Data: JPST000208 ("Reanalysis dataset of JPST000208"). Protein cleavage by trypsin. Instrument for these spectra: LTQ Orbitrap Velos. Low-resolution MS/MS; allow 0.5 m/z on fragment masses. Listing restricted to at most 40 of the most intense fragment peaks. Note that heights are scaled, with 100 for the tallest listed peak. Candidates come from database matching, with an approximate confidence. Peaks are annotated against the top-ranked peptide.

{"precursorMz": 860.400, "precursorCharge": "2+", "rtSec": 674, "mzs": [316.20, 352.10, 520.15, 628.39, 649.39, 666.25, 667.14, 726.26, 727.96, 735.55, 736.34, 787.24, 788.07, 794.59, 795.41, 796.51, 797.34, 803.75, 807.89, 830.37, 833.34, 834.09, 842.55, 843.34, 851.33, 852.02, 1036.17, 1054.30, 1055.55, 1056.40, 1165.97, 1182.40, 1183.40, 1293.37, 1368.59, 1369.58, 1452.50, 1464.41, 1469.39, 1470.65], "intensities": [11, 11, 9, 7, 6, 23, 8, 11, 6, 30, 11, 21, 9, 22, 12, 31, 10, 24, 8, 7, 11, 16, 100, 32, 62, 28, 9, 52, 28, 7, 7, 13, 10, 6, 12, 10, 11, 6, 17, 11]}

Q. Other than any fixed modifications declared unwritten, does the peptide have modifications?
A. Yes, specifically carbamidomethylation on C10 and carbamidomethylation on C13.

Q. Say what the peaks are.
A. b3 (352.10) | b5-H2O (520.15) | b6-NH3 (649.39) | b6 (666.25) | b6 13C (667.14) | y13-H2O²⁺ (726.26) | y13²⁺ (735.55) | b14²⁺ (787.24) | y14²⁺ (803.75) | parent-H2O²⁺ (851.33) | y9 (1054.30) | y10 (1182.40) | y10 13C (1183.40) | y11-H2O (1293.37) | y12 (1368.59) | y12 13C (1369.58) | y13-NH3 (1452.50) | y13 (1469.39)

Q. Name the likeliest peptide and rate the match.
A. IHTGEKPYAC(cam)GQC(cam)AK (prob. 99%)